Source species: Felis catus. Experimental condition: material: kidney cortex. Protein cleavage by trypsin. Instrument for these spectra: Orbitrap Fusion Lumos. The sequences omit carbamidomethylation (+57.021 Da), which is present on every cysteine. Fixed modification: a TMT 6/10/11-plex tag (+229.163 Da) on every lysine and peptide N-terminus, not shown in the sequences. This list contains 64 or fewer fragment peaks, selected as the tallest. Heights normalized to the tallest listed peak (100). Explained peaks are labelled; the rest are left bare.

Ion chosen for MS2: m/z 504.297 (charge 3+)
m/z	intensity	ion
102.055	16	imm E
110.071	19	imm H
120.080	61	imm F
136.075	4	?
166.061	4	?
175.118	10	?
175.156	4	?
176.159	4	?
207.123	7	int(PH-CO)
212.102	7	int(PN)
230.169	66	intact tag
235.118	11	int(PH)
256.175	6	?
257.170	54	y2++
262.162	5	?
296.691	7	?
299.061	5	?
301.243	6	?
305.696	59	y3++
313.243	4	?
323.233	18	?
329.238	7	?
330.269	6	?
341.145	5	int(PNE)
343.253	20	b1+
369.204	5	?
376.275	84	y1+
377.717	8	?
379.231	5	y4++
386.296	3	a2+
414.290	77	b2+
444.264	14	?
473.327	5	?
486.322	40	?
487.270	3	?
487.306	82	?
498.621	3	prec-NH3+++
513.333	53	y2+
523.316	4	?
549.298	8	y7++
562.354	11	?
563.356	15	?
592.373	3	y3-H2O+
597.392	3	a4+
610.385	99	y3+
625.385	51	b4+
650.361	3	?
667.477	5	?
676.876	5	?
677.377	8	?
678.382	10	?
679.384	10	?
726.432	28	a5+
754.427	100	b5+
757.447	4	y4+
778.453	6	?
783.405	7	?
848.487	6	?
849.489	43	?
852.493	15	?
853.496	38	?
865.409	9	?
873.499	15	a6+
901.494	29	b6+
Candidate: LAPNEFPHK
Est. probability: 0.99
Modified residues: only the fixed ones | Share of listed intensity explained: 67% | Cleavages seen: 7 of 8 | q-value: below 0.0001 | Protein: Sorting nexin 27 (SNX27, A0ABI7Z9V8) | Position in protein: 391-399